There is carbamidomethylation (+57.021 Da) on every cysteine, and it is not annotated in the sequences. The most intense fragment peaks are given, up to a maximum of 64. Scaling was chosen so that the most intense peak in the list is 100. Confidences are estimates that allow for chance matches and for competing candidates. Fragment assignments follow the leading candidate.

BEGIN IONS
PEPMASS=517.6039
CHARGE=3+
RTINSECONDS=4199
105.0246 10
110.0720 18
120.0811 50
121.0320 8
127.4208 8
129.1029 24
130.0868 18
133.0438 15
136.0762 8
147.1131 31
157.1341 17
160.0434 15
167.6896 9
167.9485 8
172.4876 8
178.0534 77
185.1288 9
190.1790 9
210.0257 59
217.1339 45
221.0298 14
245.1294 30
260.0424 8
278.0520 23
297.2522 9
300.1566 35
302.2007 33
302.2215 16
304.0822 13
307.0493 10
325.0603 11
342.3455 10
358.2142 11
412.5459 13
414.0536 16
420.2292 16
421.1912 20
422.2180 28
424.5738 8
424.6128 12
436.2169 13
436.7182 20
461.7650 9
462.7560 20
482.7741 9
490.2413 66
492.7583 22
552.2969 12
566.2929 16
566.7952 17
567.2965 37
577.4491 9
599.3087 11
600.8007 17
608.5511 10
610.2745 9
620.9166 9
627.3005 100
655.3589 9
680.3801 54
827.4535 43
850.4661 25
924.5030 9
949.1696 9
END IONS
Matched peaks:
627.3005 b5+
490.2413 b4+
680.3801 y5+
120.0811 imm(F)
827.4535 y6+
567.2965 y4+
147.1131 y1+
129.1029 y1-H2O+
492.7583 b8++
462.7560 y7++
421.1912 internal-LFC
110.0720 imm(H)
130.0868 y1-NH3+
566.7952 b9++ isotope
566.2929 b9++
420.2292 y3+
133.0438 imm(C(cam))
436.2169 b7++
599.3087 a5+
358.2142 internal-PFL
924.5030 y7+
610.2745 b5-NH3+
Peptide call: FRADHPFLFCIK, confident
Chemical formula: C74H107N19O16S; Explained intensity: 46%; Backbone bonds with an ion: 7 of 11; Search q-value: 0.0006; Source protein: Ovalbumin (SERPINB14, P01012); Precursor neutral mass: 1549.790 Da; Termini: one end was not made by the enzyme

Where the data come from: The sample was obtained from Homo sapiens. The peptides result from digestion with trypsin. Fragmentation by HCD.